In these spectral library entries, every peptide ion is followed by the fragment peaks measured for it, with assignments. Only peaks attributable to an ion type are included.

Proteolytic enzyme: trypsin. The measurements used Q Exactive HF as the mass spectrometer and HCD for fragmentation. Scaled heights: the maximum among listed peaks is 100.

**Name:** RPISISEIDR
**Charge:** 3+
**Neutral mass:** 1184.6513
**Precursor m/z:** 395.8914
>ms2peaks
ion at 102.056, 19 imm. E
ion at 112.087, 10 imm. R-NH3
ion at 157.108, 15 y(1)-H2O
ion at 158.092, 13 y(1)-NH3
ion at 173.129, 18 internal-IS-CO
ion at 175.119, 98 y(1)
ion at 183.148, 4 internal-PI-CO
ion at 189.087, 27 internal-SE-CO
ion at 199.071, 7 internal-SE-H2O
ion at 201.123, 10 internal-IS
ion at 211.144, 4 internal-PI
ion at 217.082, 22 internal-SE
ion at 229.118, 4 internal-ID
ion at 254.161, 19 b(2)
ion at 273.119, 17 y(2)-NH3
ion at 290.145, 32 y(2)
ion at 339.249, 7 a(3)
ion at 349.235, 4 b(3)-H2O
ion at 367.245, 23 b(3)
ion at 386.203, 4 y(3)-NH3
ion at 403.230, 68 y(3)
ion at 426.282, 27 a(4)
ion at 436.267, 62 b(4)-H2O
ion at 454.277, 100 b(4)
ion at 514.260, 12 y(4)-H2O
ion at 532.273, 36 y(4)
ion at 539.365, 33 a(5)
ion at 567.359, 23 b(5)
ion at 601.292, 9 y(5)-H2O
ion at 619.304, 93 y(5)
ion at 636.383, 9 b(6)-H2O
ion at 654.392, 6 b(6)
$$$$
Conf.: 99%

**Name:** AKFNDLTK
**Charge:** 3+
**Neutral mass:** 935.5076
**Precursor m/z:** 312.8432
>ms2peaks
ion at 101.108, 6 imm. K
ion at 120.081, 70 imm. F
ion at 129.102, 100 y(1)-H2O
ion at 130.086, 31 y(1)-NH3
ion at 147.113, 42 y(1)
ion at 183.113, 5 b(2)-NH3
ion at 200.139, 10 b(2)
ion at 230.149, 6 y(2)-H2O
ion at 248.160, 31 y(2)
ion at 361.245, 5 y(3)
ion at 576.276, 5 b(5)
$$$$
Conf.: 95%